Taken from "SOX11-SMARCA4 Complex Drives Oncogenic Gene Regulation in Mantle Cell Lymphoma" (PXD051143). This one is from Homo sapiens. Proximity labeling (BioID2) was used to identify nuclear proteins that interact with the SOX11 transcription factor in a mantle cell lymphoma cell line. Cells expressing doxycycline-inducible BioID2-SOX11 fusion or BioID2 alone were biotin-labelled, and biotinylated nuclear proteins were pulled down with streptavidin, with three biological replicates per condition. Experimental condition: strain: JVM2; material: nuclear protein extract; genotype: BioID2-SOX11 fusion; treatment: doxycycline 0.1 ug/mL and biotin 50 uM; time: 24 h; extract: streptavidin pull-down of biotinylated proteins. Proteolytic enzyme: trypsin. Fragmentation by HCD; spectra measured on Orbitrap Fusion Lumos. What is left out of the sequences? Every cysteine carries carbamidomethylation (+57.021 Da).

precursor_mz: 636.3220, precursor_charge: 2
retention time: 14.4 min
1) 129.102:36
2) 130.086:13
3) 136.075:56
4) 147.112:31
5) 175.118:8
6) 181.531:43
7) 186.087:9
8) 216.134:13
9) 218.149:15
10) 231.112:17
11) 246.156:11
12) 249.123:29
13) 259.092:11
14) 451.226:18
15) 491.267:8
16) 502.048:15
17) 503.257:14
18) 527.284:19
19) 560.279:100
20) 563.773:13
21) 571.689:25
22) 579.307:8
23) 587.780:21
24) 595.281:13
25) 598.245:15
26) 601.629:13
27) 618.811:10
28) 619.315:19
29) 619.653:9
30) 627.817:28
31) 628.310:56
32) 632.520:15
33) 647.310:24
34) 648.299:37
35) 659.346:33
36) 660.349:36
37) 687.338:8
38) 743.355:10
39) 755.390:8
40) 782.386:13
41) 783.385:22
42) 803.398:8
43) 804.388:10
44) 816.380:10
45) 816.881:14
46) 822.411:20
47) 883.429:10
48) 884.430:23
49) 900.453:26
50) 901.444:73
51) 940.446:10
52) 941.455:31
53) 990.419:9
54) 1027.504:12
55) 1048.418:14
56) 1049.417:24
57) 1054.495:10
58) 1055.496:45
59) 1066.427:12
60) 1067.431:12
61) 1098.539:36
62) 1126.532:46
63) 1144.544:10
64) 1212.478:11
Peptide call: RGEYIYTGNAK
Probability: 90%
PTMs: none; Bonds covered: 6 of 10; Neutral mass: 1270.629 Da; Order not fixed by the main ion series: R1-I5
Ions assigned: 129.102 y1-H2O; 130.086 y1-NH3; 136.075 immonium Y; 147.112 y1; 218.149 y2; 619.315 b5; 782.386 b6; 883.429 b7; 940.446 b8; 1054.495 b9